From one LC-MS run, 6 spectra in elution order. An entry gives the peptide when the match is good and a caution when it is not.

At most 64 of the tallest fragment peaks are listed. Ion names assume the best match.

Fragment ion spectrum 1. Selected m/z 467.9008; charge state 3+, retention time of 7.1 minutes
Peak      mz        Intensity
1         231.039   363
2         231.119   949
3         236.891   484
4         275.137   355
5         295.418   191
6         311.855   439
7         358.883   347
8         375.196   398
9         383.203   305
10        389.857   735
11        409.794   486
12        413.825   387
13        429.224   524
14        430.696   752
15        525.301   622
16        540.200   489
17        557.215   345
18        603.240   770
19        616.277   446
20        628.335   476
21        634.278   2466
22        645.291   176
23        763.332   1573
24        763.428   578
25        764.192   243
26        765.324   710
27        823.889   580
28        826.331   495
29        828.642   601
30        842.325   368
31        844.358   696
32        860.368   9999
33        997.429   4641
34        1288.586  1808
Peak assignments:
y(3) +AER 375.196
y(6) +GSD 634.278
y(7) +E 763.332
y(8) +P 860.368
y(8) 2+ 430.696
y(9) +H 997.429
y(11) +YK 1288.586
y(6)-H2O 616.277
int. YKH 429.224
int. PEGSDA 557.215
Leading candidate: LYKHPEGSDAER - very strong
Monoisotopic mass: 1400.6684 Da | Cleavages seen: 6 of 11 | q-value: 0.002 | Source protein: Protein-glutamine gamma-glutamyltransferase K (TGM1, P22735) | Termini: one end was not made by the enzyme

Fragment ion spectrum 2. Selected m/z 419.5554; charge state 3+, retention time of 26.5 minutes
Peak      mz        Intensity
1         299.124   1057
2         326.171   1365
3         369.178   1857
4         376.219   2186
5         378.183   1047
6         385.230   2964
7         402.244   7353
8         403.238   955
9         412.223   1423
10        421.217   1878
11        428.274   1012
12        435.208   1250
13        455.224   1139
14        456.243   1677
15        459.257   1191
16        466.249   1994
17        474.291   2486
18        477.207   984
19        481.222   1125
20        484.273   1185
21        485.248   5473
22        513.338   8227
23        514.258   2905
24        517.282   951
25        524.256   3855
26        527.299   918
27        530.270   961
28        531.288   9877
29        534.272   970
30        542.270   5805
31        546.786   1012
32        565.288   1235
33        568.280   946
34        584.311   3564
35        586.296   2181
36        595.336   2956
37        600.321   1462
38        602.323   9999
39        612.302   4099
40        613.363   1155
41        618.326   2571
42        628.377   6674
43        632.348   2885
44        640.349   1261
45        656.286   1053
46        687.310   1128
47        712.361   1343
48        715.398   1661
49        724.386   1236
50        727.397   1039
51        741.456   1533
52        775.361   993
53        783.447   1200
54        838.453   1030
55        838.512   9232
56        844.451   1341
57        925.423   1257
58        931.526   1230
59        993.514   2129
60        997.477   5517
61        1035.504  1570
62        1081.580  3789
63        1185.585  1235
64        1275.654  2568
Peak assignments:
y(3) +LNR 402.244
y(4) +E 531.288
y(5) +A 602.323
y(6) +I 715.398
y(7) +E 844.451
y(8) 2+ +S 466.249
y(4)-NH3 514.258
y(5)-H2O 584.311
Leading candidate: NT(-h2o)KSEIAELNR - weak; or NTKS(-h2o)EIAELNR - very weak
Same sequence; the site is what is uncertain.
Source protein: Keratin, type II cytoskeletal 4 (KRT4, P19013)

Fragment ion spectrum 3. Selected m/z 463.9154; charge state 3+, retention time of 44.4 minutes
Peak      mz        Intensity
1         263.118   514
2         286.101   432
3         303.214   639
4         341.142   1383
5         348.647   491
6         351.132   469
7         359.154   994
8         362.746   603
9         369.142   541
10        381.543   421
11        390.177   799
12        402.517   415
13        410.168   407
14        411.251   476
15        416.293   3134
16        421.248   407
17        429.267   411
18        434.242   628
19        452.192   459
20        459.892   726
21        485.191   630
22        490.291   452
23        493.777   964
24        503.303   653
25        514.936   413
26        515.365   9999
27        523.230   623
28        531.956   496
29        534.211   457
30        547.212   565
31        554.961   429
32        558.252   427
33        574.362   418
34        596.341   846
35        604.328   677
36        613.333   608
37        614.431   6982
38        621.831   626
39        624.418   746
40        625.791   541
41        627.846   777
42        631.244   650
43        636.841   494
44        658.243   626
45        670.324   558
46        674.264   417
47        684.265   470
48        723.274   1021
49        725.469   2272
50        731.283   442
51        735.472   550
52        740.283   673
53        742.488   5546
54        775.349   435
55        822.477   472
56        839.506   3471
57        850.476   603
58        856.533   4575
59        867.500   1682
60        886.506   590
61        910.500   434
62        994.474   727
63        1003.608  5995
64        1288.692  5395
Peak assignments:
y(2) +KR 303.214
y(3) +L 416.293
y(4) +V 515.365
y(5) +V 614.431
y(6) +Q 742.488
y(7) +N 856.533
y(8) +F 1003.608
y(10) 2+ +ST 596.341
y(11) +N(-nh3) 1288.692
b(3) +TN(-nh3)S 286.101
b(5) +TF 534.211
y(6)-NH3 725.469
y(7)-NH3 839.506
b(4)-H2O 369.142
b(6)-NH3 631.244
int. FNQ 390.177
Leading candidate: TN(-nh3)STFNQVVLKR - moderate

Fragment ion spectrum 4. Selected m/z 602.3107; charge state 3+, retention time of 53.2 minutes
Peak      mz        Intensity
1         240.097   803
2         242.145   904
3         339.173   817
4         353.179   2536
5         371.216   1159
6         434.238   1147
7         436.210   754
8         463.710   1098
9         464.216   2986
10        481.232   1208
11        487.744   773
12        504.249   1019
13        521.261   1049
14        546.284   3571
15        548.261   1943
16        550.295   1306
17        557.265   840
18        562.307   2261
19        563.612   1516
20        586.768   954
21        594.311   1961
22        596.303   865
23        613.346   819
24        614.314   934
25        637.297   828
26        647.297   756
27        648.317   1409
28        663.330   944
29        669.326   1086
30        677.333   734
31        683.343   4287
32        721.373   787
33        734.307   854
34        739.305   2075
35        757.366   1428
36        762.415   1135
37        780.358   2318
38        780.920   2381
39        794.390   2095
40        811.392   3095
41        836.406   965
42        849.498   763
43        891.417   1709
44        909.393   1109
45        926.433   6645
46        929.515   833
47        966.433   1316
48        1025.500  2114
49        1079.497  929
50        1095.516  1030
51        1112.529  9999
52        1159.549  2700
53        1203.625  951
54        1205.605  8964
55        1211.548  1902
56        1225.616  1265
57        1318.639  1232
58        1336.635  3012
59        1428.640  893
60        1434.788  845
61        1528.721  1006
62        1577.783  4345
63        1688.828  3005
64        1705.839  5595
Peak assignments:
y(5) 546.284
y(6) +H 683.343
y(7) +Q 811.392
y(8) +D 926.433
y(9) +V 1025.500
y(10) +S 1112.529
y(11) +I 1225.616
y(12) 2+ +Q 677.333
y(15) +Q(-nh3)QL 1705.839
b(3) +VQ(-nh3)Q 339.173
y(7)-NH3 794.390
y(8)-NH3 909.393
y(9)-H2O 2+ 504.249
y(10)-NH3 1095.516
y(10)-NH3 2+ 548.261
y(12)-NH3 1336.635
y(14)-NH3 1577.783
y(15)-NH3 1688.828
b(4)-H2O 434.238
b(5)-H2O 562.307
b(7)-H2O 762.415
b(14)-NH3 1528.721
p-H2O 3+ 596.303
int. Q(-nh3)Q 240.097
int. Q(-nh3)QL 353.179
Leading candidate: VQ(-nh3)QLQISVDQHGDNLK - weak; or VQQ(-nh3)LQISVDQHGDNLK - very weak
Same sequence; the site is what is uncertain.

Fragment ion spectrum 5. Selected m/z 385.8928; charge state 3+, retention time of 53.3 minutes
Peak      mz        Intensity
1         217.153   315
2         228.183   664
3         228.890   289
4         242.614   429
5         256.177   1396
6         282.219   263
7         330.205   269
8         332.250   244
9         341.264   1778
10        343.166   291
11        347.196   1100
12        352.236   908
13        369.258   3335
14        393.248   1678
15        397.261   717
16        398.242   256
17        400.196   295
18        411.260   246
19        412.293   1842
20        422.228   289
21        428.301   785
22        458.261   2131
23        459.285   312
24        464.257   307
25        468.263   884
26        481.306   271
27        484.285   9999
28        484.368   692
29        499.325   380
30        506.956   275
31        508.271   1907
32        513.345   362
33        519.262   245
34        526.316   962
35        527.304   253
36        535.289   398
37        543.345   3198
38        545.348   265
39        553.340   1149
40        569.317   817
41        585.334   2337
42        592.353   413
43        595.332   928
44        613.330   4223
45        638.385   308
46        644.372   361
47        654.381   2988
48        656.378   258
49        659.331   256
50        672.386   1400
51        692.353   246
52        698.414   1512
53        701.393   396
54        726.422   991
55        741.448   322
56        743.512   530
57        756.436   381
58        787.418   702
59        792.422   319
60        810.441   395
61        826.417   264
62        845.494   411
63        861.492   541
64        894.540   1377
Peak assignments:
y(5) 543.345
y(6) +E 672.386
y(7) +D 787.418
b(2) +RV 256.177
b(3) +L 369.258
b(4) +D 484.285
b(5) +E 613.330
b(6) +L 726.422
y(3)-NH3 330.205
y(5)-NH3 526.316
y(6)-H2O 654.381
b(3)-NH3 352.236
b(7)-NH3 792.422
a(2) 228.183
a(3) 341.264
a(5) 585.334
a(6) 698.414
Leading candidate: RVLDELT(-h2o)LSK - moderate; or RVLDELTLS(-h2o)K - very weak
Same sequence; the site is what is uncertain.
Source protein: Keratin, type I cytoskeletal 13 (KRT13, P13646)

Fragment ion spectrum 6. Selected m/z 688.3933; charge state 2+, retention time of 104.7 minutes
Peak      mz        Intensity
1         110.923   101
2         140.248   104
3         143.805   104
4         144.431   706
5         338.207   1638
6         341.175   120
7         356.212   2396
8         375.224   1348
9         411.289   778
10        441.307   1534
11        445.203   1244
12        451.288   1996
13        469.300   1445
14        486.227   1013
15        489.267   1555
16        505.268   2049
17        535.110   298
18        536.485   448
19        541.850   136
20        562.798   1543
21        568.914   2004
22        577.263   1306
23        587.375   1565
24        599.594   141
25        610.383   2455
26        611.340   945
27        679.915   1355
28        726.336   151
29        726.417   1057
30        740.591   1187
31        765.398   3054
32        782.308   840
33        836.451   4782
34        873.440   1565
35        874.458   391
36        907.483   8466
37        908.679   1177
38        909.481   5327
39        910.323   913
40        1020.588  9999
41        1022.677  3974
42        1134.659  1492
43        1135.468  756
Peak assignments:
y(3) +DIK 375.224
y(7) 836.451
y(8) +A 907.483
y(9) +L 1020.588
b(3) +ELI 356.212
b(4) +L 469.300
b(3)-H2O 338.207
b(4)-H2O 451.288
a(4) 441.307
int. YLDI 505.268
Leading candidate: ELILAANYLDIK - very weak

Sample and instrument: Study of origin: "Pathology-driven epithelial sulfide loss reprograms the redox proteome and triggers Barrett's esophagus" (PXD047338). Sample source (organism): Homo sapiens. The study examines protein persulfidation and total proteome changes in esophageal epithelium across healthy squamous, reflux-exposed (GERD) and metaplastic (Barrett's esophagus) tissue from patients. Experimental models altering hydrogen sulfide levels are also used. Conditions of this sample: material: esophageal biopsy. The protein sample was treated with trypsin for digestion. Analysis was carried out on timsTOF Pro 2.